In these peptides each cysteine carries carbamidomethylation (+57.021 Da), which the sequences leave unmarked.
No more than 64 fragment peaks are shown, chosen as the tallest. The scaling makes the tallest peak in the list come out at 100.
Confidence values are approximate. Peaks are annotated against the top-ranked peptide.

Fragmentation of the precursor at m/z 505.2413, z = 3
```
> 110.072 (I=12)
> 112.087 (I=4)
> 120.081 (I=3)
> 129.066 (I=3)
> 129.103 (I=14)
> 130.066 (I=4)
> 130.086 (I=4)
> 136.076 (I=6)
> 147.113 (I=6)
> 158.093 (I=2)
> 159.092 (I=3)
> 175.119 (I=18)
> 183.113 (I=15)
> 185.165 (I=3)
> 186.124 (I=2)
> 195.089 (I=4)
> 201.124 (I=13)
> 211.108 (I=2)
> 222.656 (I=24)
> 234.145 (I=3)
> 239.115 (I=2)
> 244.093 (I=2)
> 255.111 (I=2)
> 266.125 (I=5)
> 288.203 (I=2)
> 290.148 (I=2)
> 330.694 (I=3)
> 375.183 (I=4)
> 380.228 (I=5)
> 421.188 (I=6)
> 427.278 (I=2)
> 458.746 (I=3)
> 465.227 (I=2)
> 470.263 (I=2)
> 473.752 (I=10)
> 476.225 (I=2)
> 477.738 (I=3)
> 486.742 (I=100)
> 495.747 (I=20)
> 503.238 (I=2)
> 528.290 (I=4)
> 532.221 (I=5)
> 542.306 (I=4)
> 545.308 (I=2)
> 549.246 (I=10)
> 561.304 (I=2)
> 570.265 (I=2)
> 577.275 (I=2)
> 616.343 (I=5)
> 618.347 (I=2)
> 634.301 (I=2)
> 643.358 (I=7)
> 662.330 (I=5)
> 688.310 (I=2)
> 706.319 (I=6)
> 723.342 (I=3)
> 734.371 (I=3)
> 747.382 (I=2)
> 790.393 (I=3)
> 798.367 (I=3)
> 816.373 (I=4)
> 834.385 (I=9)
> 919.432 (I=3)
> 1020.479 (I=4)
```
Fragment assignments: y1 +R (175.119) | y2 +S(+27.99) (290.148) | y3 +M (421.188) | y4 +Q (549.246) | y5 +L (662.330) | y6 +Q (790.393) | y7 +E (919.432) | y8 +T (1020.479) | y1-NH3 (158.093) | y4-NH3 (532.221) | y4-H2O++ (266.125) | y9-H2O++ (570.265) | y11-H2O++ (634.301) | b2-H2O (211.108) | b5-H2O (476.225) | b6-H2O (577.275) | b7-H2O (706.319) | a2 (201.124) | immonium H (110.072) | immonium R-NH3 (112.087)
Hits: {"EVAGHTEQLQMS(+27.99)R": 0.90}
Formula: C61H100N20O23S
Calculated mass: 1512.6991 Da
Bonds covered: 8 of 12
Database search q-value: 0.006
Protein: Keratin, type I cytoskeletal 19 (KRT19, P08727)
Measured neutral mass: 1512.702 Da

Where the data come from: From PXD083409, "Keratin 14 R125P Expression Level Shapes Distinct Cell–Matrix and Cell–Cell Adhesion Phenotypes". Sample: Homo sapiens. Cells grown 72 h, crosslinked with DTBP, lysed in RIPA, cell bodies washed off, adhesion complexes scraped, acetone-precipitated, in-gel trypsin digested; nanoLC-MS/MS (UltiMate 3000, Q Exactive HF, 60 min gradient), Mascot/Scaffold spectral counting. Sample details: material: integrin adhesion complexes from keratinocytes; time: 72 h culture; extract: DTBP-crosslinked integrin adhesion complex isolation, in-gel trypsin digestion. Enzyme used for proteolysis: trypsin. Instrument: Q Exactive HF.